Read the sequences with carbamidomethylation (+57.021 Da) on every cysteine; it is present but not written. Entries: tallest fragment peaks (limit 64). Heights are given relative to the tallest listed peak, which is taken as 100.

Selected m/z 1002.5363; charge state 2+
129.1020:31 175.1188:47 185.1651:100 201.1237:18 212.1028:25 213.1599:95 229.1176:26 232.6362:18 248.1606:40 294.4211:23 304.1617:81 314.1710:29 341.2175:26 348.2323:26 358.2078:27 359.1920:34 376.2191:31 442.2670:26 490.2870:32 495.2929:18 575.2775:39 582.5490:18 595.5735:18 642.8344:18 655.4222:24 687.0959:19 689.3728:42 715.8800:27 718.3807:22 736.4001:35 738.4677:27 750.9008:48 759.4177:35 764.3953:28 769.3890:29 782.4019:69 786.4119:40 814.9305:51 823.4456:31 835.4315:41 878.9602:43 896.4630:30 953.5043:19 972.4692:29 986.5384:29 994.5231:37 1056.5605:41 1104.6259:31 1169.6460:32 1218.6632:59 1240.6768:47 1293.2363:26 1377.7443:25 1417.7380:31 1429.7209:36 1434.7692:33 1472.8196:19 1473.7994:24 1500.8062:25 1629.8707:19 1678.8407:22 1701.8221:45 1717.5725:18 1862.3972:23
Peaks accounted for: y1-H2O (129.10), a2 (185.17), internal LD-CO (201.12), internal NP (212.10), b2 (213.16), internal LD (229.12), y2 (248.16), y3-H2O (358.21), y3-NH3 (359.19), y3 (376.22), y12++ (689.37), a7 (736.40), b14++ (750.90), b7 (764.40), y7-NH3 (769.39), y14++ (782.40), y7 (786.41), b15++ (814.93), b8 (835.43), b16++ (878.96), y16++ (896.46), y9 (1056.56), b10 (1104.63), y10 (1169.65), b11 (1218.66), y11 (1240.68), y12 (1377.74), y13-NH3 (1417.74), y13 (1434.77), b14 (1500.81), y15 (1678.84)
Assignment: VILDEGHAIRNPNAQQTK, almost certain, 99%
PTMs: none; Chemical formula: C85H142N28O28; Precursor error: +1.6 ppm; Explained intensity: 57%; Cleavages seen: 13 of 17; Taxon: Homo sapiens; Residues the ladder does not order: V1-I2, P12-A14, T17-K18

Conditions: Sample: Homo sapiens. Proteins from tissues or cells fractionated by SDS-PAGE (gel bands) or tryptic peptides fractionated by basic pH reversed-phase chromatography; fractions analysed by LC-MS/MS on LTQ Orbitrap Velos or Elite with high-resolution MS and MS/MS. Digestion protease: trypsin. Method used for fragmentation: HCD.